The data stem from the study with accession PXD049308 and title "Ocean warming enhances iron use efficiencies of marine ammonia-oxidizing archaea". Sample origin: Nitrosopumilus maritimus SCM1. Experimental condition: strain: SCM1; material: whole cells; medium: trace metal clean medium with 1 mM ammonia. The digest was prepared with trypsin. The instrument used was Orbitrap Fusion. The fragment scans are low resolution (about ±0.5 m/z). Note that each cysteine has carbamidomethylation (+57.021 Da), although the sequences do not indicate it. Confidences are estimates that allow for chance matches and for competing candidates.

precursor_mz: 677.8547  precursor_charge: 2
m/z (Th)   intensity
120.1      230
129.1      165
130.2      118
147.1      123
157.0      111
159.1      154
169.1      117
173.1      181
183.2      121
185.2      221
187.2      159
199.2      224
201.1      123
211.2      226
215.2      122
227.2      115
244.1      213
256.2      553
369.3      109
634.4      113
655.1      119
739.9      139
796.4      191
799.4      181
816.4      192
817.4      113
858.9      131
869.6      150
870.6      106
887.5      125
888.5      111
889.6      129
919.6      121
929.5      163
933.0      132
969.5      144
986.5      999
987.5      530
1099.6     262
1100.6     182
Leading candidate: NPEKSFLASAYK
Chance of being right: 85%
Calculated mass: 1353.6929 Da | Matched intensity: 16% | Bond coverage: 4 of 11 | Species: Nitrosopumilus maritimus | Precursor neutral mass: 1353.695 Da | Order not shown by the fragments: N1-S5, F6-L7, S9-Y11
Peaks accounted for: 120.1 -> Imm-F; 129.1 -> y(1)-H2O; 147.1 -> y(1); 634.4 -> y(6)-H2O; 799.4 -> y(7); 816.4 -> b(7); 817.4 -> b(7) isotope; 887.5 -> b(8)